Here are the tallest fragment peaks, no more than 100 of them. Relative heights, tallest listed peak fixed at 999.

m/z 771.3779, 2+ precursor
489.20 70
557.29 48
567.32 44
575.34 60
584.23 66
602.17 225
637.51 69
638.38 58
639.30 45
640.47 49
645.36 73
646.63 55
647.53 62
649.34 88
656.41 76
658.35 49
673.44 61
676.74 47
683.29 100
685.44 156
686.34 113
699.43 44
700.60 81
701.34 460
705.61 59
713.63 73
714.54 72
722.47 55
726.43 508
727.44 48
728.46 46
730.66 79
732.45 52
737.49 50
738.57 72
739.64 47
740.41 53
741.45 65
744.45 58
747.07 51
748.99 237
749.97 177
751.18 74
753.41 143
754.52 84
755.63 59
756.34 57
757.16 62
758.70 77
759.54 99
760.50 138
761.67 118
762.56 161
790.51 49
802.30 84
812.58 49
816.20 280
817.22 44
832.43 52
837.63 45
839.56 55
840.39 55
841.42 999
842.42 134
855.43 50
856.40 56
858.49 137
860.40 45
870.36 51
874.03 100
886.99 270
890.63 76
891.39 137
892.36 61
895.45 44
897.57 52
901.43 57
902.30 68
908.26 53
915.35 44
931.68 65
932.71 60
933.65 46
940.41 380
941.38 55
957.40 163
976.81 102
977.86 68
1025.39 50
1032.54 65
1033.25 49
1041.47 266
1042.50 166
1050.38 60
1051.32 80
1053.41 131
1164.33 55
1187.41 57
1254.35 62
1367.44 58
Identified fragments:
726.43,y6
841.42,y7
940.41,y8
1053.41,y9
489.20,b4
602.17,b5
701.34,b6
816.20,b7
1041.47,b9
1367.44,b12
584.23,b5-H2O
683.29,b6-H2O
762.56,prec-H2O 2+
727.44,y6 iso1
817.22,b7 iso1
842.42,y7 iso1
941.38,y8 iso1
1042.50,b9 iso1
Possible sequences:
1. DDEELVDPQNVLR, firm, 99%
Chemical formula: C64H104N18O26 | Calculated mass: 1540.7369 Da | Share of listed intensity explained: 40% | Cleavages seen: 6 of 12 | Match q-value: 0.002 | Peptide ends: one end was not made by the enzyme

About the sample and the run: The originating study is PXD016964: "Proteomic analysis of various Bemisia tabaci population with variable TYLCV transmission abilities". The sample was sourced from Bemisia tabaci. Enzymatic digestion was performed using trypsin. Data acquired on LTQ Orbitrap Velos. Fragment m/z values are accurate only to about 0.5.